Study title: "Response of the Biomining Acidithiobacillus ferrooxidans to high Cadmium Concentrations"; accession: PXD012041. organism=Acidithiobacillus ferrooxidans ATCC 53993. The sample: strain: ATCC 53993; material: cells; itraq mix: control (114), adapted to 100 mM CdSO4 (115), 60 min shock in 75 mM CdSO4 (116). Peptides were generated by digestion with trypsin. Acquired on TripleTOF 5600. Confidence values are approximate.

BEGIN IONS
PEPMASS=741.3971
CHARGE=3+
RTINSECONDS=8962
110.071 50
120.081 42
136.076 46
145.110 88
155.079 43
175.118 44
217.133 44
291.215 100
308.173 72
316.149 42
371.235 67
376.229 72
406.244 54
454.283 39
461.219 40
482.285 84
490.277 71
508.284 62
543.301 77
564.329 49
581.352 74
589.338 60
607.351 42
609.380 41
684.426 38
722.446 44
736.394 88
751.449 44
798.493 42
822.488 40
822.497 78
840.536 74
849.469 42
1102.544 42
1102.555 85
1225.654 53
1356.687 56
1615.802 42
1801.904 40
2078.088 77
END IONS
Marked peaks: 175.118 is y1 +R, 371.235 is y3 +PV, 840.536 is y7, 564.329 is y10^2 +TAD, 1801.904 is y16, 308.173 is b1 +(itraq4)-Y, 508.284 is b3 +LS, 607.351 is b4 +V, 736.394 is b5 +E, 849.469 is b6 +I, 609.380 is y5-NH3, 1225.654 is y11-NH3, 1356.687 is y12-NH3, 490.277 is b3-H2O, 589.338 is b4-H2O, 316.149 is int. SVE, 136.076 is imm. Y, 145.110 is whole tag
Candidates, best first:
  (itraq4)-YLSVEIMDTADTLVRPVR, 0.99
Molecular formula: C95[13C]3H164N25[15N]O30S
Calculated monoisotopic mass: 2221.1898 Da
Precursor error: -9.2 ppm
Explained intensity: 45%
Cleavages seen: 10 of 17
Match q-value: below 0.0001
Source protein: DUF948 domain-containing protein (DN052_06410, A0A2W1KTI7)
Neutral mass: 2221.169 Da